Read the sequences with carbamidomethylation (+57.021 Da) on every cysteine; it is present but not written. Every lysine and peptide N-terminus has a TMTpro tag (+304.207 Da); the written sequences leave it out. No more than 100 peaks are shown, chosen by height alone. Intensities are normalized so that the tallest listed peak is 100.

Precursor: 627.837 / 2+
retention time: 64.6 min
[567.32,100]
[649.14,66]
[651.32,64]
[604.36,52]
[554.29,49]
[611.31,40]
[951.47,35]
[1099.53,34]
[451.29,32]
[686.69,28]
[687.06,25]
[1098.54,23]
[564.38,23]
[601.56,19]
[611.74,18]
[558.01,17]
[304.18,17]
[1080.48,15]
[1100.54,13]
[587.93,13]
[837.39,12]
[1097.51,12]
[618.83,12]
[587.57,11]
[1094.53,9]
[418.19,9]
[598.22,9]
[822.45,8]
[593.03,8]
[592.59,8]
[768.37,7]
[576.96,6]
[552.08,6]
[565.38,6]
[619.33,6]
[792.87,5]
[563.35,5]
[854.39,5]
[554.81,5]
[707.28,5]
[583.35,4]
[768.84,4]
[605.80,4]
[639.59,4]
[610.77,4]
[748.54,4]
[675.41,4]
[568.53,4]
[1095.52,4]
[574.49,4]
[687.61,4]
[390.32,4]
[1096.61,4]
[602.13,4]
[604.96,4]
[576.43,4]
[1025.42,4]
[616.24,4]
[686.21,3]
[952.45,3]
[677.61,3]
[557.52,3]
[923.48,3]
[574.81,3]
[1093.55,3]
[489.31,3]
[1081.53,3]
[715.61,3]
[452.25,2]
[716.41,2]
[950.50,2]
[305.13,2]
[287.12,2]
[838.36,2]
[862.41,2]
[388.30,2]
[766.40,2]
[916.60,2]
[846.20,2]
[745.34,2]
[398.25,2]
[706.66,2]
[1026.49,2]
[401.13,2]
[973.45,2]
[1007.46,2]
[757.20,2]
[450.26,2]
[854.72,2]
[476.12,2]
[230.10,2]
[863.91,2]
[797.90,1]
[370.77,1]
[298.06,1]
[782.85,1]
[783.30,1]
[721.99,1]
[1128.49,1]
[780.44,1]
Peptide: IADAFEER (almost certain, 99%)
Cleavages seen: 7 of 7
Precursor neutral mass: 1253.659 Da
Residues the ladder does not order: none
Identified fragments: y2-NH3 287.12; y2 304.18; a1 390.32; b1 418.19; b2 489.31; a3 576.43; b3 604.36; prec-H2O²⁺ 618.83; y5 651.32; b4 675.41; y6 766.40; b5 822.45; y7 837.39; y7 M+1 838.36; a6 923.48; b6 951.47; b6 M+1 952.45; b7 1080.48; b7 M+1 1081.53

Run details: The biological source of the sample is Streptomyces formicae. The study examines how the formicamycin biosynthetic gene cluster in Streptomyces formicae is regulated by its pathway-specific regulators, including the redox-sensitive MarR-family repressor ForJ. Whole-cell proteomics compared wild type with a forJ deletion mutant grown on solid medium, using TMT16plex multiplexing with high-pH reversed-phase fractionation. The peptides result from digestion with trypsin. MS instrument: Orbitrap Eclipse | fragmentation: CID. MS2 resolution: low (0.5 m/z tolerance).